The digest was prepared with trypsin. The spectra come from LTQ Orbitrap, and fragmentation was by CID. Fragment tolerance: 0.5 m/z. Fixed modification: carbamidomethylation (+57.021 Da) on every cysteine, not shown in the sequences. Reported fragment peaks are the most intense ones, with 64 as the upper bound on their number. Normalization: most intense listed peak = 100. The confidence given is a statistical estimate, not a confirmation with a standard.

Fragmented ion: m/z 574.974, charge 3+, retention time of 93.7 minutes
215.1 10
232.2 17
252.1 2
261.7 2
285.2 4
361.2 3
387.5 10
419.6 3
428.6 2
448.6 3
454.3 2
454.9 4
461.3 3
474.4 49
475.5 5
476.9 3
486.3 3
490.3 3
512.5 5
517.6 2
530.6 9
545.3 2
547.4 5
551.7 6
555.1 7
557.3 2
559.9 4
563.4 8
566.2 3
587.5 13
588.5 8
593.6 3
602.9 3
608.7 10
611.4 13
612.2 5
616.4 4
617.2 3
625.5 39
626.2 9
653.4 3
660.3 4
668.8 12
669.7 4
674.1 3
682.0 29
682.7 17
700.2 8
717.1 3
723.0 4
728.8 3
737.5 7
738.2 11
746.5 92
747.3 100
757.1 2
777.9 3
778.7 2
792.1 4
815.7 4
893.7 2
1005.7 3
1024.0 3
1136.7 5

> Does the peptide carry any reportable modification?
No, none to report.

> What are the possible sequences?
1. ACEFRPFDLLSVLR | 99%

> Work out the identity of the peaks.
b_2-NH3	215.1
b_2	232.2
b_3	361.2
y_3	387.5
y_4	474.4
y_4 M+1	475.5
b_4-H2O	490.3
b_8++	512.5
y_9++	530.6
y_5	587.5
y_10++	608.7
b_10++	625.5
b_11++	668.8
y_11++	682.0
y_12++	746.5
y_7	815.7
b_9	1136.7